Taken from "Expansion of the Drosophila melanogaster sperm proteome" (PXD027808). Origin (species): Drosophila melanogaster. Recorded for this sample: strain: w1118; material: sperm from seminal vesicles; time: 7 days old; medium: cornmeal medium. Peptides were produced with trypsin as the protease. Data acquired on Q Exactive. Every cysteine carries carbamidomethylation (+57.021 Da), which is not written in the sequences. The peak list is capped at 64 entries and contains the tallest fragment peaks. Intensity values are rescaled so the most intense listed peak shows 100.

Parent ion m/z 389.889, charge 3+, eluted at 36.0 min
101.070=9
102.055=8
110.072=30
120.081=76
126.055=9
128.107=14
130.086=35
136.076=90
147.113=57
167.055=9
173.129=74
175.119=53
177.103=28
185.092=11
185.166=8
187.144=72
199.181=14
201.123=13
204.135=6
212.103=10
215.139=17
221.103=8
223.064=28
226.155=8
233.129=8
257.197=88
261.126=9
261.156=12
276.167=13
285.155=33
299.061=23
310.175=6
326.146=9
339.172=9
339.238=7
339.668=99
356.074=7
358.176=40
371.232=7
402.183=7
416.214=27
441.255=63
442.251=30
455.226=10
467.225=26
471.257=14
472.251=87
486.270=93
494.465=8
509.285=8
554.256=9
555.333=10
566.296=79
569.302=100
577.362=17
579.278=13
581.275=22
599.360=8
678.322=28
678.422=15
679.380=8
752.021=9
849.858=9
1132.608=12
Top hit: KPPYIPPNNK - 99%
Matched intensity: 34%; Backbone bonds with an ion: 6 of 9; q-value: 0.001; Species: Drosophila melanogaster; Stretches of unproven order: K1-P2, P3-Y4, P7-N8
Identified fragments:
mz,ion
130.086,y1-17
136.076,Y immonium
147.113,y1
226.155,b2
261.156,y2
285.155,y5(2+)
326.146,int. PNN
358.176,y3-17
455.226,y4-17
471.257,int. PPYI
472.251,y4
486.270,b4
569.302,y5
599.360,b5
679.380,b6-17